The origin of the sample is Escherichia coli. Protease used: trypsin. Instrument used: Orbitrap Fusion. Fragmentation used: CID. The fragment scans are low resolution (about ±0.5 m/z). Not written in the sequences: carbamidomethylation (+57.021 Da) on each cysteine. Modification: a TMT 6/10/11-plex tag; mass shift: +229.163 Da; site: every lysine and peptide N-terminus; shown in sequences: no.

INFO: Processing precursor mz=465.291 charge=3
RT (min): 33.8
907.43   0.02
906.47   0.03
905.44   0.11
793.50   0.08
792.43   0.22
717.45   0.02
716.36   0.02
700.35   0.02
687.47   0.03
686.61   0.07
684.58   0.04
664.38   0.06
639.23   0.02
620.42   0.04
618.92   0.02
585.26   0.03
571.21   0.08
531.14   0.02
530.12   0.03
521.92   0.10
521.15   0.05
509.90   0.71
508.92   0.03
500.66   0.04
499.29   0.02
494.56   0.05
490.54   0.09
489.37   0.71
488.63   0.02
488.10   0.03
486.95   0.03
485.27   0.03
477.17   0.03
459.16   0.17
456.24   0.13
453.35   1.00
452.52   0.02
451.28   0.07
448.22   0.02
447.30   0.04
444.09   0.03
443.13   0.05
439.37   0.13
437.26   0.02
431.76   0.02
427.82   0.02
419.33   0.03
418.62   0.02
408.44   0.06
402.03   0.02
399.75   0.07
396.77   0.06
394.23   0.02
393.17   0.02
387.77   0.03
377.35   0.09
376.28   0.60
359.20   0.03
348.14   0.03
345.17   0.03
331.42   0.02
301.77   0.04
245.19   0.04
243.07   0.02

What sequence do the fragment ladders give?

The precursor at m/z 465.291, charge 3+, has a neutral mass of 1392.851 Da.

Starting from water plus a proton (19.018), the y series reads from the C-terminus:
y1 376.28: +357.26 = K(+229.16)
y2 489.37: +113.09 = L/I
y4 717.45: +228.08 = a gap consistent with D + L/I, or E + V, or M + P, or N + N
Intact peptide (MH+) less the final y ion: 676.41 = a stretch of undetermined residues

b ions read from the N-terminal end; the starting point is a proton (1.007):
b1 393.17: +392.16 = Y with the terminal +229.16
b? 620.42: +227.25 = a gap consistent with A + R, or L/I + N, or Q + V
b? 792.43: +172.01 = a gap consistent with A + T, or D + G
b? 905.44: +113.01 = L/I
How far from the last b ion to MH+ minus water? 470.41 = a gap consistent with K(+229.16) + L/I

Between the cleavages of b 620.42 and y 717.45, by the precursor mass: 57.00 = G
Between the cleavages of b 792.43 and y 717.45, by the precursor mass: 115.01 = D

What the steps support is Y(227.25 Da)GDLLK; they leave the rest open. Mass does not tell L from I, so L stands for either.

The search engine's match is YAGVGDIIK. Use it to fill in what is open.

227.25 = AGV (calculated 227.127)
The whole peptide comes to 1392.838 Da, against 1392.851 measured.

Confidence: 99%
Explained peaks: 376.28 y1, 489.37 y2, 717.45 y4, 437.26 y6^2, 393.17 b1, 620.42 b4, 792.43 b6, 396.77 b6^2, 905.44 b7, 453.35 b7^2, 509.90 b8^2, 377.35 y1 M+1, 490.54 y2 M+1, 793.50 b6 M+1, 906.47 b7 M+1